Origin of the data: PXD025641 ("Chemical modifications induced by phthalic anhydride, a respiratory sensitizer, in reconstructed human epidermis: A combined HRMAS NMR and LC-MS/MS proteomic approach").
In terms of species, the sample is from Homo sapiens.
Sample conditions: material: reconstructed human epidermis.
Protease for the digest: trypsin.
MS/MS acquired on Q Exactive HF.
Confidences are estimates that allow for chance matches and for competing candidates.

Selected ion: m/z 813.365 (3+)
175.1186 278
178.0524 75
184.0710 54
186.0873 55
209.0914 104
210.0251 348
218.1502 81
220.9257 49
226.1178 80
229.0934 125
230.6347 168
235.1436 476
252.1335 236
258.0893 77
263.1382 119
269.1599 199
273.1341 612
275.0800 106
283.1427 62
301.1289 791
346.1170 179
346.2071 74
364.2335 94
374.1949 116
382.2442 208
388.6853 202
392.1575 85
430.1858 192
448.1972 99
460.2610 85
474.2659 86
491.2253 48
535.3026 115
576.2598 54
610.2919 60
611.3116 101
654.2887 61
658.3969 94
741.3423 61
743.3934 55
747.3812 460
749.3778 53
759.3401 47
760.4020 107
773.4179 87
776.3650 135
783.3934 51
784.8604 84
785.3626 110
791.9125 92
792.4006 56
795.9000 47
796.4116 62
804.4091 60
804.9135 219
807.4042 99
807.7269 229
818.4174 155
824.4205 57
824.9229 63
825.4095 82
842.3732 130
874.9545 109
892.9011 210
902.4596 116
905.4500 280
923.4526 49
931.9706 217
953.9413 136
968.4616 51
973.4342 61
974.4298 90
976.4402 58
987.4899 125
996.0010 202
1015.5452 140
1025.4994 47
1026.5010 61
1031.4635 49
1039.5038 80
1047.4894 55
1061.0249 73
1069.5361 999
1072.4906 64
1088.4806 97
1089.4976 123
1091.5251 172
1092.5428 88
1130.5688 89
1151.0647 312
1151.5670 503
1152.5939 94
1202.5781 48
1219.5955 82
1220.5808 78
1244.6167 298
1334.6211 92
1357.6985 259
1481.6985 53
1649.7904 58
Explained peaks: 175.1186 y1+; 235.1436 a2+; 263.1382 b2+; 374.1949 y6++; 392.1575 internal NNY; 491.2253 b4+; 535.3026 y4+; 654.2887 b5+; 741.3423 y13++; 747.3812 y6+; 784.8604 y14++; 785.3626 y14++ 13C; 818.4174 y7+; 842.3732 y15++; 892.9011 y16++; 905.4500 y8+; 974.4298 y17++; 1031.4635 y18++; 1088.4806 y19++; 1091.5251 y9+; 1202.5781 y10-H2O+; 1220.5808 y10+; 1334.6211 y12+; 1481.6985 y13+
ID: YVNNYTN(deam)SFGGEWSAPDTMKR (secure, 98%)
Mods: deamidation on N7; Molecular formula: C107H152N28O36S; Calculated monoisotopic mass: 2437.0645 Da; Protein match: Tripartite motif-containing protein 29 (TRIM29, Q14134); Residues: 450-470